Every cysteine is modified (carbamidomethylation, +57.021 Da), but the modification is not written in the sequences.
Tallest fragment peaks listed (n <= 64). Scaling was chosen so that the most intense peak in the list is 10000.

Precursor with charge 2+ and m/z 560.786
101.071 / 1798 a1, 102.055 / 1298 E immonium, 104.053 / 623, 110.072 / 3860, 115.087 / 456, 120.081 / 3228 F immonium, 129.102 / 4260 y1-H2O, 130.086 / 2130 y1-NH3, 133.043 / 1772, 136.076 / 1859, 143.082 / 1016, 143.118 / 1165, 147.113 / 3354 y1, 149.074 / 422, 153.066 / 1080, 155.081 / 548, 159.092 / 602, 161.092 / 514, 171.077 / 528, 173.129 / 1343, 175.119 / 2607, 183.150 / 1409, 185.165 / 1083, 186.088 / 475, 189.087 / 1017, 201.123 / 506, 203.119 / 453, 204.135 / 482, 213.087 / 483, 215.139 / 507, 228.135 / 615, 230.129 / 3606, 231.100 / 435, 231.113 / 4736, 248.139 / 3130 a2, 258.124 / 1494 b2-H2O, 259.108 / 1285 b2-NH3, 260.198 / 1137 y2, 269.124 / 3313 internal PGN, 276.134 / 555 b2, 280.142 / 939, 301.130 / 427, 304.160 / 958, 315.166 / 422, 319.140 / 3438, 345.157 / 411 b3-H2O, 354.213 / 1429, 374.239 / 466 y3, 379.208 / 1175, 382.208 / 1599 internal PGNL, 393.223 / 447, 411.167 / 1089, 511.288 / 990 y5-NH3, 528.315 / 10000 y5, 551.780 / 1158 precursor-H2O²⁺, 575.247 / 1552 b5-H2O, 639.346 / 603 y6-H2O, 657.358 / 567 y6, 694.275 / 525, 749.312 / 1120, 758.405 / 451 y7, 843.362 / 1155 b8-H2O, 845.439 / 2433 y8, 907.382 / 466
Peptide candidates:
- QFSTEPGNLK [near certain]
Modifications: none | Molecular formula: C49H77N13O17 | Share of listed intensity explained: 51% | Backbone bonds with an ion: 7 of 9 | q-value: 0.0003 | Protein's organism: Macrostomum lignano | Observed mass: 1119.557 Da | Residues the ladder does not order: Q1-F2, P6-G7

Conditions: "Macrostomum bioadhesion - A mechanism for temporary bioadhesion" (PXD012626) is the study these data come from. The sample was sourced from Macrostomum lignano. Recorded for this sample: strain: DV1; material: tail tissue; extract: deglycosylated. Peptides were produced with trypsin as the protease. These are HCD spectra acquired on Q Exactive.